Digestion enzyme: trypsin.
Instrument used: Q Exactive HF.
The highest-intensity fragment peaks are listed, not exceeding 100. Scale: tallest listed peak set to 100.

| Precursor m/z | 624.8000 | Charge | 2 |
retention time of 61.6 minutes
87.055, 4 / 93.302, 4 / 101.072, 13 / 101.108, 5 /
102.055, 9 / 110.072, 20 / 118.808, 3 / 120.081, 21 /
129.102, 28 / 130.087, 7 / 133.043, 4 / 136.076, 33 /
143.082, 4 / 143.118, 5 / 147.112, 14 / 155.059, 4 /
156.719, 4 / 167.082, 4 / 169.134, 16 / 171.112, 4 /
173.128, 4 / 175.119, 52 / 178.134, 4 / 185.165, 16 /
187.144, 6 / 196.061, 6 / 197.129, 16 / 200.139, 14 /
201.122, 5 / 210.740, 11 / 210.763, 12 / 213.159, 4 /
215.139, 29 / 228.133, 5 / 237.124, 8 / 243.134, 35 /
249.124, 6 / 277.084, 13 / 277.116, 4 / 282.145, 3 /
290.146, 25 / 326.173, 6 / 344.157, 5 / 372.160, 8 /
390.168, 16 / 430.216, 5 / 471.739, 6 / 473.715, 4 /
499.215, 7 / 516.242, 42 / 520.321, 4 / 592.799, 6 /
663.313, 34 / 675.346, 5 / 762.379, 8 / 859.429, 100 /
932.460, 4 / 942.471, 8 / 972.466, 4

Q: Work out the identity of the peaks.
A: {"y1": 175.119, "y2": 290.146, "y4": 516.242, "y5": 663.313, "y6": 762.379, "y7": 859.429, "y7 2+": 430.216, "b2": 243.134, "b3": 390.168, "y4-NH3": 499.215, "y8-CH4SO": 942.471, "b3-CH4SO": 326.173, "b3-H2O": 372.160, "a2": 215.139, "precursor-CH4SO 2+": 592.799, "int(PV-CO)": 169.134, "int(PV)": 197.129, "int(EM(+15.99))": 277.084, "imm E": 102.055, "imm F": 120.081}

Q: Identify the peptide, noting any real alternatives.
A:
#1 LEM(+15.99)PVFPEDR (confidence 99%)

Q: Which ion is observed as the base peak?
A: The ion at m/z 859.429 is y7, corresponding to the last 7 residues (PVFPEDR), charge 1+.

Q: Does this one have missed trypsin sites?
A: No site was missed.

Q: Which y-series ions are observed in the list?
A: y1, y2, y4, y5, y6 and y7.